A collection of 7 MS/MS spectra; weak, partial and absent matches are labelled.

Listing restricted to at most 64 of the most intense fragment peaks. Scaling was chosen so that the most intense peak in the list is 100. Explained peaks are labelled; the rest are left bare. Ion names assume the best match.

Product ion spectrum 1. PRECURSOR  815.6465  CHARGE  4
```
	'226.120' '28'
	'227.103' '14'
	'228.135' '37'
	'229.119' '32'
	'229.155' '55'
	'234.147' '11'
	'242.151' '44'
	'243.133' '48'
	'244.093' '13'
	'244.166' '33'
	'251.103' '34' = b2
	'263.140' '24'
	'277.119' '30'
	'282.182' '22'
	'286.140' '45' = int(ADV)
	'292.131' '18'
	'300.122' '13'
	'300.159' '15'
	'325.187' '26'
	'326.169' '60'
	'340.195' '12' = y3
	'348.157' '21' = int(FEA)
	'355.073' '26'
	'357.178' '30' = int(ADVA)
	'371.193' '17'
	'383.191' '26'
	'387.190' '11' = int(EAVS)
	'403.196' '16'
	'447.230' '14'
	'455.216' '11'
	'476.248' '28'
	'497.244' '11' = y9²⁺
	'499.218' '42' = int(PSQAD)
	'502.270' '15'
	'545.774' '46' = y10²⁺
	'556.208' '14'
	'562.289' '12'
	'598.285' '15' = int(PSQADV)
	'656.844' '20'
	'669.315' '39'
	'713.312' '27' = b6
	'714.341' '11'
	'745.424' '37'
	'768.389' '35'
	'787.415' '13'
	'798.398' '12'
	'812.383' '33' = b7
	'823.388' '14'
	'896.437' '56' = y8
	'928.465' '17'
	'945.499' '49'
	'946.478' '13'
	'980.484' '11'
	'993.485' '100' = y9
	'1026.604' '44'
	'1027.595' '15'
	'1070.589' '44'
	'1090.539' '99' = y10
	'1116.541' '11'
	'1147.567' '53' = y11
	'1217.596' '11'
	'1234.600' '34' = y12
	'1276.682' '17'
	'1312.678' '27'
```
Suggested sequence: SYIEGYVPSQADVAVFEAVSGPPPADLC(+57.02)HAL
P(correct): 0.90
Mods: carbamidomethylation on C28 | Error: +0.8 ppm | Bond coverage: 9 of 30 | Organism: Mus musculus

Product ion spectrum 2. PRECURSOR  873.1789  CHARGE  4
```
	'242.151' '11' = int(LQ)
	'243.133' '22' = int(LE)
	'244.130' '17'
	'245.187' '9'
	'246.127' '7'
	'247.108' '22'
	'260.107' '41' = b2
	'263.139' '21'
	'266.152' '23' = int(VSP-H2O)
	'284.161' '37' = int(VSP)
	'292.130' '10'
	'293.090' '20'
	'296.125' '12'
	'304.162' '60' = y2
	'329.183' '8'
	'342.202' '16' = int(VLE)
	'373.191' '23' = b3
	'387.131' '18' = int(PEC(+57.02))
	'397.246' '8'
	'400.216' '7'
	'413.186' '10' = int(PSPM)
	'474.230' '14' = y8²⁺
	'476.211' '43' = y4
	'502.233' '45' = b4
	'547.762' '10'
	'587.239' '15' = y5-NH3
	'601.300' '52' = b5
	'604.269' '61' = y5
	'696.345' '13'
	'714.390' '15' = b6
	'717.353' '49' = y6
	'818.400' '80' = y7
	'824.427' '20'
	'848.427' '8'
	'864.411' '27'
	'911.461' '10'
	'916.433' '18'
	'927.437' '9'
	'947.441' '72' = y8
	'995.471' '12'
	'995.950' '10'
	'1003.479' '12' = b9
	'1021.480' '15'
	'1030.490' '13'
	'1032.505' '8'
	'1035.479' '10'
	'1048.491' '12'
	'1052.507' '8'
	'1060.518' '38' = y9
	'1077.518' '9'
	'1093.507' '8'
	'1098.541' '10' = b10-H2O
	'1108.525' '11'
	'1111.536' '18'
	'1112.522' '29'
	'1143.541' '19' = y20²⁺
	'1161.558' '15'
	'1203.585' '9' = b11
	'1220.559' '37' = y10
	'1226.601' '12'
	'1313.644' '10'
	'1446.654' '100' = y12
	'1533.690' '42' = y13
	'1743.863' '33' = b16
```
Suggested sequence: C(+57.02)VLEVISDSLSKPSPMP(+15.99)VSPEC(+57.02)LETLQGDER picked at isotope +1
P(correct): 0.35
Other contenders: C(+57.02)VLEVISDSLSKPSPM(+15.99)PVSPEC(+57.02)LETLQGDER picked at isotope +1 - 0.25; C(+57.02)VLEVISDSLSKPSP(+15.99)MPVSPEC(+57.02)LETLQGDER picked at isotope +1 - 0.15; C(+57.02)VLEVISDSLSKP(+15.99)SPMPVSPEC(+57.02)LETLQGDER picked at isotope +1 - 0.15
Organism: Mus musculus

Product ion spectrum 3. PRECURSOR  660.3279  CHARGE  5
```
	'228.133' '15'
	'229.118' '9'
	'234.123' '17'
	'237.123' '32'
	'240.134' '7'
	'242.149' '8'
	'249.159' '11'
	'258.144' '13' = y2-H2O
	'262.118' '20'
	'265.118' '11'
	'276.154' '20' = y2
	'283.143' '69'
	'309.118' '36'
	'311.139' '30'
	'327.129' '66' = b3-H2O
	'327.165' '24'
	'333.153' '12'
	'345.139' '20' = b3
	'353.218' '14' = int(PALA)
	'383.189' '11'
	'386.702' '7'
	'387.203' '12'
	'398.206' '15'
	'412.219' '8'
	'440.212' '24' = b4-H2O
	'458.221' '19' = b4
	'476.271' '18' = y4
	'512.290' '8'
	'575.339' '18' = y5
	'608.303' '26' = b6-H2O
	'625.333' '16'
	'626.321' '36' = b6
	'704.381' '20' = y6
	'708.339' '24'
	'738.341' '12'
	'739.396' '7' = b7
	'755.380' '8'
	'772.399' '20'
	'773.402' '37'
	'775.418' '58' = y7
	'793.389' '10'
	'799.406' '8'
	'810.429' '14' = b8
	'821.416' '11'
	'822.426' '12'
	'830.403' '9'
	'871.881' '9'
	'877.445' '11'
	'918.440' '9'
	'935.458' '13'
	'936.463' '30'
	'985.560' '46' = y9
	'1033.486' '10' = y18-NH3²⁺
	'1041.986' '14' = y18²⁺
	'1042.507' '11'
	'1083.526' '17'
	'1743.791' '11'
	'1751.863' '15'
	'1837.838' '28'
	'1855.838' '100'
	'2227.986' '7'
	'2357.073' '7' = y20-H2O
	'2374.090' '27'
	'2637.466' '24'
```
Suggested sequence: ESQLPALAIYESVDDKWDTLPIAEVTVEK and a calcium ion in place of two protons (+37.947 Da), position not fixed by the fragments
P(correct): 0.40

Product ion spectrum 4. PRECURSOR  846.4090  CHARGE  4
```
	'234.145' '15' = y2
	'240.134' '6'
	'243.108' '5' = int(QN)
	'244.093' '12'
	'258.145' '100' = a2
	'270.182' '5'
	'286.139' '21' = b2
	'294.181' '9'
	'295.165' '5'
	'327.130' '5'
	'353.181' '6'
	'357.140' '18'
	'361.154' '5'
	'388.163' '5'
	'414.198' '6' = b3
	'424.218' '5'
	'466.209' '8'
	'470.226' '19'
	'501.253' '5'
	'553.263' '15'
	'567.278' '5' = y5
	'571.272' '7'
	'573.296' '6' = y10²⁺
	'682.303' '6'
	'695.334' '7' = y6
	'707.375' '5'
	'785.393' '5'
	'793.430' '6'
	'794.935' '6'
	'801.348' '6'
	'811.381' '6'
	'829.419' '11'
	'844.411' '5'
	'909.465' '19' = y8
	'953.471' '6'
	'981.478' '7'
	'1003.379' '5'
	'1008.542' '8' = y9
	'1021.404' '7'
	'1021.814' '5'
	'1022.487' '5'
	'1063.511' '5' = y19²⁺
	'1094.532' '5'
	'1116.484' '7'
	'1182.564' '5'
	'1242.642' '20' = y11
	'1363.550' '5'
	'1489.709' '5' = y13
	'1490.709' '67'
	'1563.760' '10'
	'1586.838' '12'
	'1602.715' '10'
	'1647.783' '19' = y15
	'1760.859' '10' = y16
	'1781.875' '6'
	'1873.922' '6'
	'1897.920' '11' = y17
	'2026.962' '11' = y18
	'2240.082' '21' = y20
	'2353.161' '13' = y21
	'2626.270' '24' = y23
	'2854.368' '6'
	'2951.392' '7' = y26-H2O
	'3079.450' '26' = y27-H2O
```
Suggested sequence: (+57.02)-DIQNTQC(+57.02)LLNVEHLSASC(+57.02)PHVTLQFADSK
P(correct): 0.60
Other contenders: D(+57.02)IQNTQC(+57.02)LLNVEHLSASC(+57.02)PHVTLQFADSK - 0.10

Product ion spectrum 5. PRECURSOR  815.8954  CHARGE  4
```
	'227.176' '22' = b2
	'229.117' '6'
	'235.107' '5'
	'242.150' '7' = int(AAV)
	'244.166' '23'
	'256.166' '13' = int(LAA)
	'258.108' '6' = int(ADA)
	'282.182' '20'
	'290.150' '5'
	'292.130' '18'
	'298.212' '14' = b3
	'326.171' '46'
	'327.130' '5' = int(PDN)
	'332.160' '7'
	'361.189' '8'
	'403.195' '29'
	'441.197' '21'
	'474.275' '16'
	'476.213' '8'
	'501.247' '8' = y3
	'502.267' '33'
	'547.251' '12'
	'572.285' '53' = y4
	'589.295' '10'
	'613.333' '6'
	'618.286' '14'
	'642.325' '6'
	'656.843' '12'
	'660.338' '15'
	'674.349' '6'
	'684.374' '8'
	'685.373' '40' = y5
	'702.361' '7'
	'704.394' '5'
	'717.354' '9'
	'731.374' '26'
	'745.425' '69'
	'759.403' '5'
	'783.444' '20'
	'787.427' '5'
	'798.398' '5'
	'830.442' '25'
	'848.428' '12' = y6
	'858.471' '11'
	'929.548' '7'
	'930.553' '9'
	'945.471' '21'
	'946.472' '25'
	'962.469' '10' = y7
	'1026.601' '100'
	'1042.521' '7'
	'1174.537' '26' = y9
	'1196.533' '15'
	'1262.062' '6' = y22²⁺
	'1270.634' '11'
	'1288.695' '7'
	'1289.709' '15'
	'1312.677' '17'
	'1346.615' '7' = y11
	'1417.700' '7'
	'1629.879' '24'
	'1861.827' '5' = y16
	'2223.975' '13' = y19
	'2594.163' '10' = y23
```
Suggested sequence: LLAAGQLADALSQFHAAVDGDPDNYIAYYR plus a sodium ion in place of a proton (+21.982 Da), site not determined
P(correct): 0.40

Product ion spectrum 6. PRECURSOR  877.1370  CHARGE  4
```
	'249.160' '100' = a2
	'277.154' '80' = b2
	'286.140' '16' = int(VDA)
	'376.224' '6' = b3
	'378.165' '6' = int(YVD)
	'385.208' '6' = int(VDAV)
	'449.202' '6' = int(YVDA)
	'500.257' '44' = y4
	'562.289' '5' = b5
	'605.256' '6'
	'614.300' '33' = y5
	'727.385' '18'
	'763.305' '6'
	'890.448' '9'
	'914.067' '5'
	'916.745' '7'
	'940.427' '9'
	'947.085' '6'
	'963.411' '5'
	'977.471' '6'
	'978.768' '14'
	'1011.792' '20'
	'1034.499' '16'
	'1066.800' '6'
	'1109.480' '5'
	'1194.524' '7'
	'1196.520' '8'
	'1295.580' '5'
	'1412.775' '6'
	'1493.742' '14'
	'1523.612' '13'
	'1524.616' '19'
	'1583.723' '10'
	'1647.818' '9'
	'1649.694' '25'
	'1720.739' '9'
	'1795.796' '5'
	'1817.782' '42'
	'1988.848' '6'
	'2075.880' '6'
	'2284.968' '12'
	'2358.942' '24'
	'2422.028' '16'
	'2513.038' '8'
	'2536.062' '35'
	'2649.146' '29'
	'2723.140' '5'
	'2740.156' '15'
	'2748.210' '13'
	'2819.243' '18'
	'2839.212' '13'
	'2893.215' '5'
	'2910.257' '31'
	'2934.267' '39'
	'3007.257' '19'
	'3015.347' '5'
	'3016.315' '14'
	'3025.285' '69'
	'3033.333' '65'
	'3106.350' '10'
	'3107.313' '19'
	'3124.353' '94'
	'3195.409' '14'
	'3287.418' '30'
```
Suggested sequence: IYVDAVIN(+0.98)HM(+15.99)C(+57.02)GVGAQAGQSSTC(+57.02)GSYFNPNNR picked at isotope +1
P(correct): 0.35
Other contenders: IYVDAVINHM(+15.99)C(+57.02)GVGAQAGQ(+0.98)SSTC(+57.02)GSYFNPNNR picked at isotope +1 - 0.10; IYVDAVINHM(+15.99)C(+57.02)GVGAQ(+0.98)AGQSSTC(+57.02)GSYFNPNNR picked at isotope +1 - 0.10

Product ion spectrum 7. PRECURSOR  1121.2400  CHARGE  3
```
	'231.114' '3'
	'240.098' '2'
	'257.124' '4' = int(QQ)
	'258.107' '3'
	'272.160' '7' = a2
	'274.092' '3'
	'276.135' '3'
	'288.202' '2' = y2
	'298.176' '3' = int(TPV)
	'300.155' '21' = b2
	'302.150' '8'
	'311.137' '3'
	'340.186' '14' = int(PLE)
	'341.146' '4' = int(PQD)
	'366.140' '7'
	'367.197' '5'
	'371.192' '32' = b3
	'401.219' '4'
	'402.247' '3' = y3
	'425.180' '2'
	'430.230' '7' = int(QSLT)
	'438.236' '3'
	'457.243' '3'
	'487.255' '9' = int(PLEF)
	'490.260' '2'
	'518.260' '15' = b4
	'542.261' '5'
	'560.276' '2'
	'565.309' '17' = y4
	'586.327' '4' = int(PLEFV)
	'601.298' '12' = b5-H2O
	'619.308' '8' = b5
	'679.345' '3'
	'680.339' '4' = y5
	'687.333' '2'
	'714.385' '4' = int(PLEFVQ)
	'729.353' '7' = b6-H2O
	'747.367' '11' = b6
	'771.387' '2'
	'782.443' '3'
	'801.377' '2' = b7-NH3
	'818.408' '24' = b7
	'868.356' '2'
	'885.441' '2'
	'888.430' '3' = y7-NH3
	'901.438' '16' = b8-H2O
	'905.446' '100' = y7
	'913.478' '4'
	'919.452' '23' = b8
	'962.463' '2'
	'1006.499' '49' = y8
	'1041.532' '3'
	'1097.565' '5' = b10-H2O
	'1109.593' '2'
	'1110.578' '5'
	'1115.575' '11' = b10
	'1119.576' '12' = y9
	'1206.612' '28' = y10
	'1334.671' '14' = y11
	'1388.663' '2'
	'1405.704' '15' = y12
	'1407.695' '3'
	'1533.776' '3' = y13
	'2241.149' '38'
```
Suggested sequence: (+57.02)-LEAFTQATPVPLEFVQQAQSLTPQDYNLR
P(correct): 0.75

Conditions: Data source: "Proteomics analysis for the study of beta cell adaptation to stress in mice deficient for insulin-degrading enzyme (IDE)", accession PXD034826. Species sampled: Mus musculus. Digestion protease: trypsin. Acquisition was done on timsTOF. Fragments with a clear isotope pattern were recalculated as singly charged ions.